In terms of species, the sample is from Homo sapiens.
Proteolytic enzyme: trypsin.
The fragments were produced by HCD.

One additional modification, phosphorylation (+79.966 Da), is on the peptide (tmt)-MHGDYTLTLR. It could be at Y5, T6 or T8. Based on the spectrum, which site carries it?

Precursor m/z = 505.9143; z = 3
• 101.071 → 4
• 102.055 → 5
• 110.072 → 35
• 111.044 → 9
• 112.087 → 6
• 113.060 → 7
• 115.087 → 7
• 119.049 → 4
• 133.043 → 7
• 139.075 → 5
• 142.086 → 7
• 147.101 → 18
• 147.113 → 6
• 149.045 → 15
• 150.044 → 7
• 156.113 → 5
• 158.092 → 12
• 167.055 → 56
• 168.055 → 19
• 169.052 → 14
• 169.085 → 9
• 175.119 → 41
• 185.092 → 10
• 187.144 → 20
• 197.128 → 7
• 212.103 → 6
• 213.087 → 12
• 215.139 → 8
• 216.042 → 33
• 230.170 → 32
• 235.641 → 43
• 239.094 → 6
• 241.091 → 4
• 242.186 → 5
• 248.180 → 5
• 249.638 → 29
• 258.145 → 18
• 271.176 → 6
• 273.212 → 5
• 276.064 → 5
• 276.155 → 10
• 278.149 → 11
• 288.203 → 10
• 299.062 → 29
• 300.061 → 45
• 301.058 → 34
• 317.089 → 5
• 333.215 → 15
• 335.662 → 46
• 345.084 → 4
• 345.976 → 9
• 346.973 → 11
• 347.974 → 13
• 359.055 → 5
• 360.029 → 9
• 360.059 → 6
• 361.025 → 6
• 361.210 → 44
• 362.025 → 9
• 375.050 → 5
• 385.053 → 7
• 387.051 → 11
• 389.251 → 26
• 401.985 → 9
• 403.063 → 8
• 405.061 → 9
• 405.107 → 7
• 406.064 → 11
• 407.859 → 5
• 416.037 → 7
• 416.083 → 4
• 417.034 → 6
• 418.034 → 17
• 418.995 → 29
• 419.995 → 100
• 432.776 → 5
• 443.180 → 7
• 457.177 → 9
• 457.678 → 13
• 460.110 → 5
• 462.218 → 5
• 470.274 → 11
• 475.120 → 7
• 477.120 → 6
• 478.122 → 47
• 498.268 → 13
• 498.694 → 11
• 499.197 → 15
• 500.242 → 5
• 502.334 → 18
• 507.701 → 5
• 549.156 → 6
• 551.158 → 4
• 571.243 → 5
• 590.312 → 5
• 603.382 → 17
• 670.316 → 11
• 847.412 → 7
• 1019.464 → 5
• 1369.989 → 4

The modification is located at Y5, i.e. (tmt)-MHGDY(ph)TLTLR. Y5 accounts for b5^2 at 457.177 and y5 at 603.382, which T6 cannot do. Take y3 at 389.251, y4 at 502.334 and y5 at 603.382: this evidence fits Y5 and not T8.

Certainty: 99%
Ions assigned: 175.119 -> y1 | 288.203 -> y2 | 389.251 -> y3 | 502.334 -> y4 | 603.382 -> y5 | 361.210 -> b1 | 498.268 -> b2 | 249.638 -> b2^2 | 278.149 -> b3^2 | 670.316 -> b4 | 335.662 -> b4^2 | 457.177 -> b5^2 | 507.701 -> b6^2 | 158.092 -> y1-NH3 | 271.176 -> y2-NH3 | 498.694 -> b6-H2O^2 | 333.215 -> a1 | 470.274 -> a2 | 416.083 -> internal-GDY(ph) | 460.110 -> internal-DY(ph)T | 110.072 -> immonium H | 112.087 -> immonium R-NH3 | 216.042 -> immonium Y(ph) | 230.170 -> tag ion